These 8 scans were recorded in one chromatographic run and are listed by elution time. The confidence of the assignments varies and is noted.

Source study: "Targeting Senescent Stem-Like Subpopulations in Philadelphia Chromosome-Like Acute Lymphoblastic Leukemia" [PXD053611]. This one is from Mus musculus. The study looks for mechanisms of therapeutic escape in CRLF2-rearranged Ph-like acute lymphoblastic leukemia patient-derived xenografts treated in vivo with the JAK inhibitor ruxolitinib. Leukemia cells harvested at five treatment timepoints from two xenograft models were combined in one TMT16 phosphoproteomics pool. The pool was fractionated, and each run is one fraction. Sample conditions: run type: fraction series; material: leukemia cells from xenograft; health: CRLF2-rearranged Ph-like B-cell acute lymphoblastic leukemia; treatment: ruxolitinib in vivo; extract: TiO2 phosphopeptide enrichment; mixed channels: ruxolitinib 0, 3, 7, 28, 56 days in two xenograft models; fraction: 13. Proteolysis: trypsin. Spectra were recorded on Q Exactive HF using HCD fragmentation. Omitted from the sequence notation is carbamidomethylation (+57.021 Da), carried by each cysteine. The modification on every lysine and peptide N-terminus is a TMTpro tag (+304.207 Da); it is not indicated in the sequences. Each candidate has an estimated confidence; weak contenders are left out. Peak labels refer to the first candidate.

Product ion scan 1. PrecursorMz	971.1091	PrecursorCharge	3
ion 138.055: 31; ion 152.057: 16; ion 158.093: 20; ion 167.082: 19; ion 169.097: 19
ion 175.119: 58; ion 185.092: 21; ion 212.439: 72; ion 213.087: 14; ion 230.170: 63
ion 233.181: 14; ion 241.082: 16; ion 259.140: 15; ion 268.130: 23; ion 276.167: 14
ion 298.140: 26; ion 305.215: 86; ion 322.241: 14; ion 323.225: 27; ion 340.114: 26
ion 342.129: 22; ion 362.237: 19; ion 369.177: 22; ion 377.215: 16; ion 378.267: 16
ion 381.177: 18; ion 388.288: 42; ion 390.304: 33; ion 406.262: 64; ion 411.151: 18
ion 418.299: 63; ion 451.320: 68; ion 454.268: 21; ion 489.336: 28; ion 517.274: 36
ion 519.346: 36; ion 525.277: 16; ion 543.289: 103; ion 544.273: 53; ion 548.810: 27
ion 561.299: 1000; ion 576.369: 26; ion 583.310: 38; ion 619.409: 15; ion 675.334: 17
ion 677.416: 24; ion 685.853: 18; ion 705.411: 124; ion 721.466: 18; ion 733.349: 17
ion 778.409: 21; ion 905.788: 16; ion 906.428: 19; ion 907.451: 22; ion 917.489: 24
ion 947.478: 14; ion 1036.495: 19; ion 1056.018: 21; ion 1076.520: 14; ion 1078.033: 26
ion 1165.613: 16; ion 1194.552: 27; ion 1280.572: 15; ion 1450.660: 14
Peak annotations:
* 175.119 = y1
* 276.167 = y2
* 377.215 = y3
* 561.299 = y5
* 733.349 = y7
* 947.478 = y9
* 1076.520 = y10
* 406.262 = b1
* 519.346 = b2
* 576.369 = b3
* 705.411 = b4
* 917.489 = b6
* 158.093 = y1-17
* 259.140 = y2-17
* 543.289 = y5-18
* 544.273 = y5-17
* 1450.660 = b10-18
* 685.853 = b10-98(2+)
* 378.267 = a1
* 677.416 = a4
* 167.082 = int PS-18
* 185.092 = int PS
* 213.087 = int PD
* 342.129 = int EPD
* 305.215 = cleaved tag
Putative peptide: TLGEPDNNRS[+79.9663]TS[+79.9663]VELTGDPSTTR
Est. probability: 0.55
Other candidates: TLGEPDNNRS[+79.9663]T[+79.9663]SVELTGDPSTTR [0.35]; TLGEPDNNRST[+79.9663]S[+79.9663]VELTGDPSTTR [0.05]
The peaks do not settle the modification site.

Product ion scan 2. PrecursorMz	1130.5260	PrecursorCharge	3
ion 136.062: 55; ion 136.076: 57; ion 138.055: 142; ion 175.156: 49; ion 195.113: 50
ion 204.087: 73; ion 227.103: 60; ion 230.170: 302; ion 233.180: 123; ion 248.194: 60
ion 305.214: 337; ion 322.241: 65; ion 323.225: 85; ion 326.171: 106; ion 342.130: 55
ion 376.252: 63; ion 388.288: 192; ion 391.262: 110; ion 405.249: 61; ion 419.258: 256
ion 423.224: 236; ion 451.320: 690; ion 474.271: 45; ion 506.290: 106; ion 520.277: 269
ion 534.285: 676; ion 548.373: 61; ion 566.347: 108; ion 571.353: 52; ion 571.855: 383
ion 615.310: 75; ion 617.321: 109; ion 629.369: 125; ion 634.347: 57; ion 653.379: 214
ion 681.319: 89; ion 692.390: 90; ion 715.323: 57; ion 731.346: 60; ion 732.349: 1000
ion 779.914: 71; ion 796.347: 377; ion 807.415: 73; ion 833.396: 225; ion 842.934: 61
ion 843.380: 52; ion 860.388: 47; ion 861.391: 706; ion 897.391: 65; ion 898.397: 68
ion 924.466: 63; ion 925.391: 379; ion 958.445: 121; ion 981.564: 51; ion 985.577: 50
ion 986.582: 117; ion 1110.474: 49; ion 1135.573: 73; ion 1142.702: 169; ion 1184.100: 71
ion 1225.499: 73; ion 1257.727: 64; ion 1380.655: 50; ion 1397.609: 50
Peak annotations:
* 451.320 = y1
* 566.347 = y2
* 653.379 = y3
* 1142.702 = y5
* 571.855 = y5(2+)
* 1257.727 = y6
* 629.369 = y6(2+)
* 779.914 = y9(2+)
* 419.258 = b1
* 534.285 = b2
* 681.319 = b3
* 796.347 = b4
* 925.391 = b5
* 842.934 = y11-98(2+)
* 924.466 = y12-98(2+)
* 1135.573 = y16-98(2+)
* 1184.100 = y17-98(2+)
* 617.321 = b3-64
* 732.349 = b4-64
* 861.391 = b5-64
* 958.445 = b6-64
* 1380.655 = b10-64
* 391.262 = a1
* 506.290 = a2
* 897.391 = a5
* 195.113 = int PP
* 227.103 = int EP
* 326.171 = int PLD
* 342.130 = int DEP
* 405.249 = int PPPL
* 423.224 = int PPLD
* 520.277 = int PPPLD
* 692.390 = int DGKS
* 136.076 = Imm-Y
* 305.214 = cleaved tag
* 898.397 = a5 13C
Putative peptide: NDM[+15.9949]DEPPPLDYGS[+79.9663]GEDDGKSDK
Est. probability: 0.99
Other candidates: nothing close

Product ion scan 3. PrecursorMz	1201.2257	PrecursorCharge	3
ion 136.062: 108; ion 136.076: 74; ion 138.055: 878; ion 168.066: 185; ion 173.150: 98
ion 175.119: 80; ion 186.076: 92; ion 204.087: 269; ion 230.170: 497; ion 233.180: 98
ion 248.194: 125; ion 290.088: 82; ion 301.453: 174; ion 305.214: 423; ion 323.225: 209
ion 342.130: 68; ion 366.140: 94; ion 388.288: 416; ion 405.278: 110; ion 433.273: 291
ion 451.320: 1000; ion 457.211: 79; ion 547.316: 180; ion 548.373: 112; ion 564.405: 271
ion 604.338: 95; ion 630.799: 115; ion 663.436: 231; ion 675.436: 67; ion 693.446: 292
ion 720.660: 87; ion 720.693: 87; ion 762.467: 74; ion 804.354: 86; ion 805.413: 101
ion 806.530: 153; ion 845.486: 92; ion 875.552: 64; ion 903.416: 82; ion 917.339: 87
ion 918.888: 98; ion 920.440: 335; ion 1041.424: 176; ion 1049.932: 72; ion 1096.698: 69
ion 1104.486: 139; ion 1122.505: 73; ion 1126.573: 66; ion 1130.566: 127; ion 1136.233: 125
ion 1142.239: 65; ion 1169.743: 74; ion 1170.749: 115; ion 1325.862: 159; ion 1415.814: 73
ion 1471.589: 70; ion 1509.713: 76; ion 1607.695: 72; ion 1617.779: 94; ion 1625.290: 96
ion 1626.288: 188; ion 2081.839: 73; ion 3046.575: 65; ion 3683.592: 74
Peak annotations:
* 451.320 = y1
* 564.405 = y2
* 693.446 = y3
* 806.530 = y4
* 1325.862 = y6
* 663.436 = y6(2+)
* 433.273 = b1
* 547.316 = b2
* 604.338 = b3
* 805.413 = b5
* 920.440 = b6
* 675.436 = y3-18
* 903.416 = b6-17
* 1104.486 = b8-98
* 630.799 = b9-98(2+)
* 405.278 = a1
* 762.467 = int SKIE
* 136.076 = Imm-Y
* 305.214 = cleaved tag
Putative peptide: QNGSNDS[+79.9663]DRYS[+79.9663]DNDEDSKIELK
Est. probability: 0.55
Other candidates: QNGSNDS[+79.9663]DRY[+79.9663]SDNDEDSKIELK [0.25]; QNGSNDSDRY[+79.9663]S[+79.9663]DNDEDSKIELK [0.20]
The peaks do not settle the modification site.

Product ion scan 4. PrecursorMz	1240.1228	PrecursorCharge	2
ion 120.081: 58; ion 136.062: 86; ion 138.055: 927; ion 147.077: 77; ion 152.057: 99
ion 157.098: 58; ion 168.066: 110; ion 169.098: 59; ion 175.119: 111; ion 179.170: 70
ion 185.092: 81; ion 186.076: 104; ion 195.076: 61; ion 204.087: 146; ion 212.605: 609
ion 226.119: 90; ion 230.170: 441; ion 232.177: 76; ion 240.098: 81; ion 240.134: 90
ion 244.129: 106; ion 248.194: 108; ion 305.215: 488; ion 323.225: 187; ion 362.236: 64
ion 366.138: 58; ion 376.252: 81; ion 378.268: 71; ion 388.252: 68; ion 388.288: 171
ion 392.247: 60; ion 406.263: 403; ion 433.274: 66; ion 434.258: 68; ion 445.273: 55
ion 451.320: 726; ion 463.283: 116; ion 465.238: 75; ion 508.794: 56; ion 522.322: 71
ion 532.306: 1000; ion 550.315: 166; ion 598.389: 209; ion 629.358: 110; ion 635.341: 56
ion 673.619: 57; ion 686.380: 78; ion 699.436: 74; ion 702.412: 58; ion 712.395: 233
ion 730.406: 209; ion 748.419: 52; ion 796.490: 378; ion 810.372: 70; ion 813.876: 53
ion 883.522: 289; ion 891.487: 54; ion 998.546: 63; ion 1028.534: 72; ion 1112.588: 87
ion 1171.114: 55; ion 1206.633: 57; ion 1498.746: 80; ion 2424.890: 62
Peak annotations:
* 451.320 = y1
* 598.389 = y2
* 699.436 = y3
* 796.490 = y4
* 883.522 = y5
* 998.546 = y6
* 1112.588 = y7
* 406.263 = b1
* 463.283 = b2
* 550.315 = b3
* 445.273 = b2-18
* 532.306 = b3-18
* 629.358 = b4-18
* 730.406 = b5-98
* 810.372 = b5-18
* 1028.534 = b8-98
* 1498.746 = b12-98
* 378.268 = a1
* 522.322 = a3
* 157.098 = int SP-28
* 185.092 = int SP
* 120.081 = Imm-F
* 305.215 = cleaved tag
Putative peptide: TGSPT[+79.9663]PSNQLNDSPTFK
Est. probability: 0.45
Other candidates: TGSPTPS[+79.9663]NQLNDSPTFK [0.35]; TGS[+79.9663]PTPSNQLNDSPTFK [0.15]
The peaks do not settle the modification site.

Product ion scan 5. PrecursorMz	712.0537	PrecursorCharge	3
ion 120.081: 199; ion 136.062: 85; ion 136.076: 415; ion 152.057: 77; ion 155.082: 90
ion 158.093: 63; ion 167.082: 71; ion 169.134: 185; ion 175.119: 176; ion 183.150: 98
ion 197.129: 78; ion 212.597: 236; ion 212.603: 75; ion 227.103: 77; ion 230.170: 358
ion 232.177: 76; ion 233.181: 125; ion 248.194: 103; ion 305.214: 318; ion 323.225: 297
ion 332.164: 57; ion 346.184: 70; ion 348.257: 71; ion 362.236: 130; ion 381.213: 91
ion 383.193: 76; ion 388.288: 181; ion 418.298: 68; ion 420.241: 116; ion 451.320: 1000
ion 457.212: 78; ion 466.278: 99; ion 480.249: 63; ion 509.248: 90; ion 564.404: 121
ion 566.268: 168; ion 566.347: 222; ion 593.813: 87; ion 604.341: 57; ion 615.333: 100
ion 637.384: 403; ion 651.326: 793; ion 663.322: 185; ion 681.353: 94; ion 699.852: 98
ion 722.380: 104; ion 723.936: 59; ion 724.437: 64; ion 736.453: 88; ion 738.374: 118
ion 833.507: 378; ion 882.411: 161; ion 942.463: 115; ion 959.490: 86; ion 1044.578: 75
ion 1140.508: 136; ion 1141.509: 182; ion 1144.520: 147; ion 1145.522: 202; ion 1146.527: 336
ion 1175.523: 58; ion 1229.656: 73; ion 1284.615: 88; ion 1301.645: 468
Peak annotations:
* 451.320 = y1
* 566.347 = y2
* 637.384 = y3
* 736.453 = y4
* 833.507 = y5
* 420.241 = b1
* 959.490 = b5
* 480.249 = b5(2+)
* 593.813 = b7(2+)
* 1301.645 = b8
* 651.326 = b8(2+)
* 699.852 = b9(2+)
* 722.380 = b3-17
* 942.463 = b5-17
* 1284.615 = b8-17
* 169.134 = int PV-28
* 197.129 = int PV
* 383.193 = int DPVA
* 136.076 = Imm-Y
* 305.214 = cleaved tag
Putative peptide: DRYYGINDPVADK
Est. probability: 0.99
Other candidates: nothing close

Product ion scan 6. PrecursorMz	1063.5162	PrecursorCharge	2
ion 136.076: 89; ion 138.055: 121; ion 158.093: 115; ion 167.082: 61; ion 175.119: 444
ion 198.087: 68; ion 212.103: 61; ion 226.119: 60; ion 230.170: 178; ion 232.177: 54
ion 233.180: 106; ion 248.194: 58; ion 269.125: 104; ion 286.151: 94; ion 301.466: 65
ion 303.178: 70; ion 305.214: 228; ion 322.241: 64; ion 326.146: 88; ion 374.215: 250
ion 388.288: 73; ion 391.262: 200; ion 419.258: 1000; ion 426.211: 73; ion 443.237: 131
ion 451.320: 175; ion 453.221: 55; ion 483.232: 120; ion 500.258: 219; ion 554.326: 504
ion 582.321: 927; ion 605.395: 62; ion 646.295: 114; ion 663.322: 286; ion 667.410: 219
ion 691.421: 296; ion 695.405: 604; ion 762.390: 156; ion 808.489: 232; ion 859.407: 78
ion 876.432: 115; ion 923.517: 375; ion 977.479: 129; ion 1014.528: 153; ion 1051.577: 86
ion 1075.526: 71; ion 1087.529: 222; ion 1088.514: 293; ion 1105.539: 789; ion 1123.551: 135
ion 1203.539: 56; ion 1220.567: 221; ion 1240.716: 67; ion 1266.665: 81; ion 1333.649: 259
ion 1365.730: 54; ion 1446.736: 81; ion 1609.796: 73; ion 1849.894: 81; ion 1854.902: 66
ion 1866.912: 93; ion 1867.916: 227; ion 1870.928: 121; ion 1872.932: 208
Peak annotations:
* 175.119 = y1
* 303.178 = y2
* 374.215 = y3
* 419.258 = b1
* 582.321 = b2
* 695.405 = b3
* 808.489 = b4
* 923.517 = b5
* 1051.577 = b6
* 1266.665 = b8
* 1365.730 = b9
* 158.093 = y1-17
* 286.151 = y2-17
* 443.237 = y4-98
* 500.258 = y5-98
* 663.322 = y6-98
* 762.390 = y7-98
* 876.432 = y8-98
* 977.479 = y9-98
* 1105.539 = y10-98
* 1220.567 = y11-98
* 1333.649 = y12-98
* 1446.736 = y13-98
* 1609.796 = y14-98
* 391.262 = a1
* 554.326 = a2
* 667.410 = a3
* 1014.528 = precursor-98(2+)
* 136.076 = Imm-Y
* 305.214 = cleaved tag
Putative peptide: NYILDQTNVYGS[+79.9663]AQR
Est. probability: 0.99
Other candidates: nothing close

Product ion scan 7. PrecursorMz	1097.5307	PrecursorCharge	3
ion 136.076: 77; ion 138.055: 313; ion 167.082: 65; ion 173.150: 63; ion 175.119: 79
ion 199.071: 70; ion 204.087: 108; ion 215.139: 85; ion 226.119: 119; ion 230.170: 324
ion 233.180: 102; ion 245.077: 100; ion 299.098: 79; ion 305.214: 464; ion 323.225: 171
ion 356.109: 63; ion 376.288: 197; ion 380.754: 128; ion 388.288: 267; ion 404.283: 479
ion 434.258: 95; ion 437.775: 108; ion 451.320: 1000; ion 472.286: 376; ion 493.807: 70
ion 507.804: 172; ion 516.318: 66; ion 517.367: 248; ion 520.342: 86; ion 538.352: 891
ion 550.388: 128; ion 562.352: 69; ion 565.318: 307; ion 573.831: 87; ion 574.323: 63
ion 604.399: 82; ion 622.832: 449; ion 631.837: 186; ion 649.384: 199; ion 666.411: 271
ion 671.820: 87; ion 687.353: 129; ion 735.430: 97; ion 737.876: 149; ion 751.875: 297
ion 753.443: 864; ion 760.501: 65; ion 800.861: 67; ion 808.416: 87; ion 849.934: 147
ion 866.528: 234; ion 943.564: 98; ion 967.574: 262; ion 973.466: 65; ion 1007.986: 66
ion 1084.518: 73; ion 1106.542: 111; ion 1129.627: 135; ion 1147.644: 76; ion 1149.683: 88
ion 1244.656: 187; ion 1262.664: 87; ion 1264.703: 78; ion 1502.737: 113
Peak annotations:
* 451.320 = y1
* 538.352 = y2
* 666.411 = y3
* 753.443 = y4
* 866.528 = y5
* 967.574 = y6
* 404.283 = b1
* 517.367 = b2
* 604.399 = b3
* 760.501 = b4
* 380.754 = b4(2+)
* 437.775 = b5(2+)
* 671.820 = b9(2+)
* 800.861 = b11(2+)
* 520.342 = y2-18
* 649.384 = y3-17
* 735.430 = y4-18
* 1149.683 = y8-98
* 1264.703 = y9-98
* 943.564 = b6-98
* 472.286 = b6-98(2+)
* 507.804 = b7-98(2+)
* 1129.627 = b8-98
* 565.318 = b8-98(2+)
* 1244.656 = b9-98
* 622.832 = b9-98(2+)
* 687.353 = b10-98(2+)
* 1502.737 = b11-98
* 751.875 = b11-98(2+)
* 808.416 = b12-98(2+)
* 973.466 = b15-98(2+)
* 376.288 = a1
* 215.139 = int LT
* 245.077 = int DE
* 305.214 = cleaved tag
Putative peptide: VLSRNS[+79.9663]ADDEELTNDS[+79.9663]LTLSQSK
Est. probability: 0.95
Other candidates: nothing close

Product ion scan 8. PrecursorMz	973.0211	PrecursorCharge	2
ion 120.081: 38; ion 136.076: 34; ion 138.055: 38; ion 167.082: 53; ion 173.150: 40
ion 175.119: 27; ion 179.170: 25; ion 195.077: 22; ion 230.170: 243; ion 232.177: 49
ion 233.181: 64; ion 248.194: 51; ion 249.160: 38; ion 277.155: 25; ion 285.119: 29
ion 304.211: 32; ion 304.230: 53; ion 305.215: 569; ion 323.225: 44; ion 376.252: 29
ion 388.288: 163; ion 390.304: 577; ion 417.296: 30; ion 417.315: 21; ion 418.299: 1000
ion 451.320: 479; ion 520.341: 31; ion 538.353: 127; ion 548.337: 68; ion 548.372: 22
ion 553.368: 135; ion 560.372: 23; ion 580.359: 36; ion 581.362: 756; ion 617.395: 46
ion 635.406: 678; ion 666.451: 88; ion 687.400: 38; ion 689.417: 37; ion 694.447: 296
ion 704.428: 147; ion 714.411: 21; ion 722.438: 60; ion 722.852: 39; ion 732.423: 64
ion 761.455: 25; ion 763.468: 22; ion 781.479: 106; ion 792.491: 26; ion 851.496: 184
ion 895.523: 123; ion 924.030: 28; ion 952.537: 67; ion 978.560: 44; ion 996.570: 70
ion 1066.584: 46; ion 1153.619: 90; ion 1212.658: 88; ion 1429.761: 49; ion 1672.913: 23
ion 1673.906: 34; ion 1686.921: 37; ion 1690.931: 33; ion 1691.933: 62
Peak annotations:
* 451.320 = y1
* 538.353 = y2
* 635.406 = y3
* 418.299 = b1
* 581.362 = b2
* 694.447 = b3
* 781.479 = b4
* 895.523 = b5
* 996.570 = b6
* 520.341 = y2-18
* 617.395 = y3-18
* 704.428 = y4-98
* 851.496 = y5-98
* 952.537 = y6-98
* 1066.584 = y7-98
* 1153.619 = y8-98
* 1429.761 = y10-98
* 763.468 = b4-18
* 978.560 = b6-18
* 1212.658 = b8-98
* 390.304 = a1
* 553.368 = a2
* 666.451 = a3
* 924.030 = precursor-98(2+)
* 249.160 = int YI-28
* 277.155 = int YI
* 120.081 = Imm-F
* 136.076 = Imm-Y
* 305.215 = cleaved tag
Putative peptide: IYISNTFS[+79.9663]PSK
Est. probability: 0.99
Other candidates: nothing close